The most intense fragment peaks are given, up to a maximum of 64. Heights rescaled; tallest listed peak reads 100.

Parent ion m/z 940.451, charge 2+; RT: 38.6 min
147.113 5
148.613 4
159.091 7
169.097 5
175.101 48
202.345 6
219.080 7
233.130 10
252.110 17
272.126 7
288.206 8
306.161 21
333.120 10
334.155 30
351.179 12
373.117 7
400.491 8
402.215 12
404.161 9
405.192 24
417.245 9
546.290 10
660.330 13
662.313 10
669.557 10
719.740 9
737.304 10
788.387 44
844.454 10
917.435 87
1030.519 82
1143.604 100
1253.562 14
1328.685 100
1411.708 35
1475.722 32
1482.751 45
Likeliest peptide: FWAM[Oxidation]GQLLEQNEELR
Conf.: confident, 99%
Chemical formula: C83H126N22O26S; Theoretical neutral mass: 1878.8934 Da; Bonds covered: 11 of 14; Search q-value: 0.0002; Residues the ladder does not order: F1-W2, G5-Q6, L14-R15
Assigned peaks: y2 +LR 288.206, y3 +E 417.245, y4 +E 546.290, y5 +N 660.330, y6 +Q 788.387, y7 +E 917.435, y8 +L 1030.519, y9 +L 1143.604, y11 +GQ 1328.685, y12 +M[Oxidation] 1475.722, b2 +FW 334.155, b3 +A 405.192, b6 +M[Oxidation]GQ 737.304, y13-CH4SO 1482.751, a2 306.161, internal AM[Oxidation] 219.080, internal AM[Oxidation]GQ 404.161, immonium W 159.091

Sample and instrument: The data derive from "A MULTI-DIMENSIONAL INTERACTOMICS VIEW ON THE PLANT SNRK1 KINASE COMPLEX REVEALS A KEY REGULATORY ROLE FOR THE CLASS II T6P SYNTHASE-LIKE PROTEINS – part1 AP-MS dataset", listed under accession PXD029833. This one is from Arabidopsis thaliana. GSrhino tag affinity purification on IgG magnetic beads from total protein extracts (some with DSP cross-linking or digitonin, or TAP), on-bead or in-solution Trypsin/Lys-C digestion, label-free LC-MS/MS on LTQ Orbitrap Velos or Q Exactive. Protein digestion was performed with trypsin.